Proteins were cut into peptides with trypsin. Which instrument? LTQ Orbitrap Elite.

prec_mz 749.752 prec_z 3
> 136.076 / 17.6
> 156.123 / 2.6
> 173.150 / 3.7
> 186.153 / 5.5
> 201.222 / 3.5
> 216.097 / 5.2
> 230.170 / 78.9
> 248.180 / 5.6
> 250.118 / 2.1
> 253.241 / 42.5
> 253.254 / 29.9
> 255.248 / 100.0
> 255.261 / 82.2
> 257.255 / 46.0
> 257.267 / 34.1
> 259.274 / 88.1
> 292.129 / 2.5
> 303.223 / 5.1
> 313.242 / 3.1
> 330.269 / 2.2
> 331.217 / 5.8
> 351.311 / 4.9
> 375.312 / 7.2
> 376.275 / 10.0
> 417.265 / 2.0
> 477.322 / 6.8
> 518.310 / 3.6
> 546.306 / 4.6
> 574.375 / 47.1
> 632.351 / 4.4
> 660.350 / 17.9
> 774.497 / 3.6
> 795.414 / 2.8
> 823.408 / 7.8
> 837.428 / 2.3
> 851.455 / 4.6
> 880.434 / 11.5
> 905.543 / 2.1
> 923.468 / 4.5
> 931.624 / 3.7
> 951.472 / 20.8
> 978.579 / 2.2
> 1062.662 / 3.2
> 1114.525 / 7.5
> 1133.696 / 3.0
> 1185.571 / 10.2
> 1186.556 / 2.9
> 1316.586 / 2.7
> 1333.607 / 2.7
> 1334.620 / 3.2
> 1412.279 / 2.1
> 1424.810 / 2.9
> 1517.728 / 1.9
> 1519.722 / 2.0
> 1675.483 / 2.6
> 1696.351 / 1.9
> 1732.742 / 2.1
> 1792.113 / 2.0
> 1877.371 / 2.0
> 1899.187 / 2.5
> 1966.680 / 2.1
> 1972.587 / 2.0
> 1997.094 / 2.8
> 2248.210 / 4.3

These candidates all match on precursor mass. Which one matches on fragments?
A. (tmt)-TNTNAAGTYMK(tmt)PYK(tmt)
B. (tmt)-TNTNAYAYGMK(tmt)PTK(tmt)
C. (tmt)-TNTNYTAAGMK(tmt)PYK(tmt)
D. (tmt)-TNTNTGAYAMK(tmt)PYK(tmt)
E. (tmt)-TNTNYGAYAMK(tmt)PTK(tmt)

Result: E, (tmt)-TNTNYGAYAMK(tmt)PTK(tmt).

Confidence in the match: very high, 99%
Fragment ions: imm. Y (136.076) | tag ion (230.170) | internal-YGA (292.129) | a1 (303.223) | b1 (331.217) | y1 (376.275) | a2 (417.265) | y2 (477.322) | a3 (518.310) | b3 (546.306) | y3 (574.375) | a4 (632.351) | b4 (660.350) | a5 (795.414) | b5 (823.408) | b11^2 (837.428) | b6 (880.434) | y4 (931.624) | b7 (951.472) | y5 (1062.662) | b8 (1114.525) | y6 (1133.696) | b9 (1185.571) | y9 (1424.810)